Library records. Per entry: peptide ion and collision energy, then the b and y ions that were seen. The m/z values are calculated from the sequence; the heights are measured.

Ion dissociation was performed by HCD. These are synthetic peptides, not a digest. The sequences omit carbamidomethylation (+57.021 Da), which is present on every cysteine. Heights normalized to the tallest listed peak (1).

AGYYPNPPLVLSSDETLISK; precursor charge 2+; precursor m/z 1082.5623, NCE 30
mz:147.113 int:0.039 "y1+"
mz:234.145 int:0.143 "y2+"
mz:292.129 int:0.338 "b3+"
mz:347.229 int:0.067 "y3+"
mz:455.193 int:0.080 "b4+"
mz:460.313 int:0.030 "y4+"
mz:552.245 int:0.036 "b5+"
mz:561.361 int:0.020 "y5+"
mz:666.288 int:0.068 "b6+"
mz:690.403 int:0.024 "y6+"
mz:701.395 int:0.022 "y13++"
mz:749.922 int:1.000 "y14++"
mz:763.341 int:0.013 "b7+"
mz:805.430 int:0.050 "y7+"
mz:806.943 int:0.012 "y15++"
mz:855.470 int:0.157 "y16++"
mz:892.462 int:0.040 "y8+"
mz:937.001 int:0.092 "y17++"
mz:979.494 int:0.074 "y9+"
mz:1072.546 int:0.017 "b10+"
mz:1092.578 int:0.089 "y10+"
mz:1191.647 int:0.051 "y11+"
mz:1304.731 int:0.018 "y12+"
mz:1401.784 int:0.131 "y13+"
mz:1498.836 int:0.383 "y14+"
mz:1612.879 int:0.034 "y15+"
mz:1709.932 int:0.128 "y16+"

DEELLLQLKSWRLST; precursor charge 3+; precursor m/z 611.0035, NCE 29
mz:120.066 int:0.156 "y1+"
mz:245.077 int:0.655 "b2+"
mz:374.119 int:0.377 "b3+"
mz:375.201 int:0.044 "y6++"
mz:439.248 int:0.076 "y7++"
mz:476.283 int:0.093 "y4+"
mz:487.203 int:0.102 "b4+"
mz:559.819 int:0.145 "y9++"
mz:616.362 int:0.608 "y10++"
mz:662.362 int:0.081 "y5+"
mz:672.904 int:0.834 "y11++"
mz:729.446 int:0.788 "y12++"
mz:749.394 int:0.243 "y6+"
mz:793.967 int:1.000 "y13++"
mz:856.473 int:0.062 "b14++"
mz:877.489 int:0.172 "y7+"
mz:990.573 int:0.181 "y8+"
mz:1118.632 int:0.110 "y9+"
mz:1231.716 int:0.051 "y10+"

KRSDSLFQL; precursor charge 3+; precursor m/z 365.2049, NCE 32
mz:132.102 int:0.705 "y1+"
mz:244.135 int:0.093 "b4++"
mz:285.203 int:0.024 "b2+"
mz:287.651 int:0.085 "b5++"
mz:344.193 int:0.296 "b6++"
mz:417.727 int:0.072 "b7++"
mz:487.262 int:0.298 "b4+"
mz:574.294 int:0.428 "b5+"
mz:687.378 int:1.000 "b6+"
mz:722.372 int:0.115 "y6+"
mz:834.447 int:0.138 "b7+"

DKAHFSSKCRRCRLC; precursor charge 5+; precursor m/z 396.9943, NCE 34
mz:179.048 int:0.204 "y1+"
mz:226.616 int:0.071 "b4++"
mz:292.133 int:0.022 "y2+"
mz:315.166 int:0.043 "b3+"
mz:387.182 int:0.024 "b7++"
mz:432.546 int:0.109 "y9+++"
mz:448.234 int:0.044 "y3+"
mz:451.230 int:0.031 "b8++"
mz:452.225 int:0.161 "b4+"
mz:461.557 int:0.846 "y10+++"
mz:510.580 int:1.000 "y11+++"
mz:556.266 int:0.229 "y12+++"
mz:579.945 int:0.103 "y13+++"
mz:765.366 int:0.026 "y11++"